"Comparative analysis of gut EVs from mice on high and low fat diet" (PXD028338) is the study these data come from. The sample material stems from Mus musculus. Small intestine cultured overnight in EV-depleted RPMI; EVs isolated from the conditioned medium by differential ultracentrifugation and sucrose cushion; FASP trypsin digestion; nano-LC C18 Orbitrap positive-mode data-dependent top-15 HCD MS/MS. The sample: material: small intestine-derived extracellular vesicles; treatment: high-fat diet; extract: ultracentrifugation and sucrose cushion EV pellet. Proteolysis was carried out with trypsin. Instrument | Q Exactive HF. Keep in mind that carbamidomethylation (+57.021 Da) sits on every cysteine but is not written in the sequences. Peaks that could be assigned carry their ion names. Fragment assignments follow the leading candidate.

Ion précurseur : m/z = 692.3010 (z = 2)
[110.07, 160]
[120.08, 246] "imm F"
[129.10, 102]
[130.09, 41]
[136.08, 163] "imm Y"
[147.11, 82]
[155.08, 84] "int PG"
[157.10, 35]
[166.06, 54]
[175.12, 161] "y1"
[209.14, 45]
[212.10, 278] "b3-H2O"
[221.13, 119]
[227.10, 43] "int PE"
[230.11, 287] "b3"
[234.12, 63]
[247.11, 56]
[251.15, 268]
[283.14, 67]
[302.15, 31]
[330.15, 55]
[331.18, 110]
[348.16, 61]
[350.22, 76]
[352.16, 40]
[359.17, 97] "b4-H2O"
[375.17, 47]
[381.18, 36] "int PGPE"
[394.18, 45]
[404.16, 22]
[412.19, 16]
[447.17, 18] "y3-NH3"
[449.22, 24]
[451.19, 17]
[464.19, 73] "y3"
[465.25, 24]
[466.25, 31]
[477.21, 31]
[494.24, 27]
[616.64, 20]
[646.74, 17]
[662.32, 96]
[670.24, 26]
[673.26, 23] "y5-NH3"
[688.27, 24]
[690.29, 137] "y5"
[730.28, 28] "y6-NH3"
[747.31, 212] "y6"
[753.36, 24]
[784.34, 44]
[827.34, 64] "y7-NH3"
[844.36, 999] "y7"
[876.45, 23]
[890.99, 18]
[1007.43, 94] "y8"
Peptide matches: {"GATFYPGPECER": "99%"}
Monoisotopic mass: 1382.5925 Da
Error: -3.6 ppm
Bonds covered: 7 of 11
Protein: Mucin-2 (Fcgbp, E9Q9C6)
Position in protein: 1982-1993
Specificity: one end was not made by the enzyme
Residues the ladder does not order: G1-T3, P8-E9, C10-E11